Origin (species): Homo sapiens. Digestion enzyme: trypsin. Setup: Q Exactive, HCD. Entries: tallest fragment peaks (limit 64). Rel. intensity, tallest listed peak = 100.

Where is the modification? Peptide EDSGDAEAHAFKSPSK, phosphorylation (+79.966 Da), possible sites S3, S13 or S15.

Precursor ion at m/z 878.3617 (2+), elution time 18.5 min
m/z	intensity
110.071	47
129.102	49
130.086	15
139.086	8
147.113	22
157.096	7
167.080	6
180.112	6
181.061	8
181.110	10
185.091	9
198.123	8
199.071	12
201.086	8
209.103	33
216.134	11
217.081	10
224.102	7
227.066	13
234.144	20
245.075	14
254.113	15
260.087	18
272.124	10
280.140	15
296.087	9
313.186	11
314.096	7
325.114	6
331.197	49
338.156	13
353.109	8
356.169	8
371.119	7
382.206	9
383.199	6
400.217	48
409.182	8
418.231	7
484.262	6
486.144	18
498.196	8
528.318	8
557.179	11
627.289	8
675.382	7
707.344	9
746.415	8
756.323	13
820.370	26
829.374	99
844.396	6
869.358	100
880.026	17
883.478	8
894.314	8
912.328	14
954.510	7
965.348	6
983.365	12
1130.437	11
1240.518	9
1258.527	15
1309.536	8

The residue carrying it is S13: EDSGDAEAHAFKS(+79.97)PSK. Agreement with y2 at 234.144 and y3 at 331.197 is found for S13 but not for S15. The fragment evidence, b9 at 912.328, b10 at 983.365 and b12 at 1258.527, agrees with S13 but not with S3.

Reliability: high, 98%
Fragment assignments: p-H2O^2 (869.358), p-H3PO4^2 (829.374), y1-H2O (129.102), y3 (331.197), y4-H3PO4 (400.217), immonium H (110.071), internal-AH (209.103), y1 (147.113), y2 (234.144), internal-DSG (260.087), b5-H2O (486.144), y1-NH3 (130.086), internal-AEA-H2O (254.113), b12 (1258.527), internal-AHA (280.140), b9 (912.328), b2 (245.075), y14^2 (756.323), b2-H2O (227.066), b10 (983.365), b11 (1130.437), y3-H2O (313.186), y2-H2O (216.134), b6-H2O (557.179), internal-AH-CO (181.110), a2 (217.081), internal-AEA (272.124), b12-H2O (1240.518), y14-H3PO4^2 (707.344), internal-PS (185.091), y8-H3PO4 (883.478), internal-AEAH (409.182), b9-H2O (894.314), y4 (498.196), y7-H3PO4 (746.415), y5-H3PO4 (528.318), internal-HAF (356.169), internal-AE (201.086), internal-PS-CO (157.096), b3-H2O (314.096), y9-H3PO4 (954.510), b4-H2O (371.119), y6-H3PO4 (675.382), internal-HAFK (484.262), internal-PS-H2O (167.080), b10-H2O (965.348), y7 (844.396)